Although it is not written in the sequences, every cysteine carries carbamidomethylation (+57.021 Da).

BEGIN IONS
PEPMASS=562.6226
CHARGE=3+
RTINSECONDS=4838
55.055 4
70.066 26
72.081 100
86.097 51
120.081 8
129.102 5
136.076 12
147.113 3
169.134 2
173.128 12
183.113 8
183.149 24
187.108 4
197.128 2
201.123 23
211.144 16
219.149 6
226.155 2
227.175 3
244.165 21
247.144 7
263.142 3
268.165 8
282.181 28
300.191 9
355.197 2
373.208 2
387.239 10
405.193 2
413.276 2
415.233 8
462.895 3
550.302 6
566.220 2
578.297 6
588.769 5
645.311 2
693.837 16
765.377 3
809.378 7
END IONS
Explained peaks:
147.113 y1+
244.165 y2+
373.208 y3+
187.108 y3++
809.378 y7+
405.193 y7++
588.769 y10++
645.311 y11++
693.837 y12++
462.895 y12+++
201.123 b2+
300.191 b3+
129.102 y1-H2O+
226.155 y2-H2O+
355.197 y3-H2O+
183.113 b2-H2O+
282.181 b3-H2O+
173.128 a2+
169.134 internal VP-CO
183.149 internal PL-CO
197.128 internal VP
211.144 internal PL
268.165 internal PLG
415.233 internal PLGF
566.220 internal PSHDE
578.297 internal PLGFY
70.066 immonium P
72.081 immonium V
86.097 immonium L/I
120.081 immonium F
136.076 immonium Y
Match: LSVPLGFYPSHDEPK (confident)
Mods: none
Molecular formula: C79H116N18O23
Monoisotopic mass: 1684.8461 Da
Mass error: -0.1 ppm
Bond coverage: 8 of 14
Protein's organism: Cryptococcus neoformans
Observed mass: 1684.846 Da
Order not fixed by the main ion series: L1-S2, G6-Y8, P9-D12

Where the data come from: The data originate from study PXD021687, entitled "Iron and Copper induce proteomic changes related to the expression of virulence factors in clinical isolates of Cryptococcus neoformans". The sample comes from Cryptococcus neoformans VNI. The study asks how combined iron and copper exposure changes the cytoplasmic proteome of two clinical isolates of Cryptococcus neoformans var. grubii VNI with high and low pathogenicity. Each isolate was grown in minimal medium with or without 50 µM iron plus 500 µM copper, in four biological replicates, and the conditions were compared by label-free quantitative proteomics. The sample: strain: clinical isolate 2807 (VNI); material: cytoplasmic protein extract of yeast cells; medium: minimal medium. Proteins were cut into peptides with trypsin. The instrument was Q Exactive HF.